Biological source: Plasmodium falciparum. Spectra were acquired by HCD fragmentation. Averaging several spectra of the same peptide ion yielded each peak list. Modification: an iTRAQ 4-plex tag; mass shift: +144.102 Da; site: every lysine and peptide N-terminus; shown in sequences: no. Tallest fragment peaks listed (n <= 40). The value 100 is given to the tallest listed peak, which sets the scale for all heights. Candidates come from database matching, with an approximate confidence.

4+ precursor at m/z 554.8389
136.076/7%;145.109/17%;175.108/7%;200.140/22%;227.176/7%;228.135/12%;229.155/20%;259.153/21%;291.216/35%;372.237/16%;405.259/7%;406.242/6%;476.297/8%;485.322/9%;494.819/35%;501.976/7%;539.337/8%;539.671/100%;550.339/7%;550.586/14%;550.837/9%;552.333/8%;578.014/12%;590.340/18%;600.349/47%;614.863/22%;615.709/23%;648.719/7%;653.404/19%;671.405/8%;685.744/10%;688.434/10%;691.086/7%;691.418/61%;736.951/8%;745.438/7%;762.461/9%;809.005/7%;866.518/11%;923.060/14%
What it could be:
* NILDIQKDLLSLRDK: 0.99
Formula: C90[13C]9H174N25[15N]3O28
Calculated monoisotopic mass: 2215.3265 Da
Bond coverage: 12 of 14
Residues the ladder does not order: S11-R13
Identified fragments: 145.109 intact tag, 227.176 int. IL, 259.153 b1, 291.216 y1, 372.237 b2, 406.242 y2, 485.322 b3, 494.819 y7++, 501.976 y10+++, 539.671 y11+++, 550.339 p-H2O++++, 550.586 p-NH3++++, 550.837 p-NH3++++ isotope, 552.333 y8++, 578.014 y12+++, 600.349 b4, 614.863 b8++, 615.709 y13+++, 653.404 y14+++, 671.405 b9++, 688.434 y9++, 745.438 y5-NH3, 762.461 y5, 809.005 y11++, 866.518 y12++, 923.060 y13++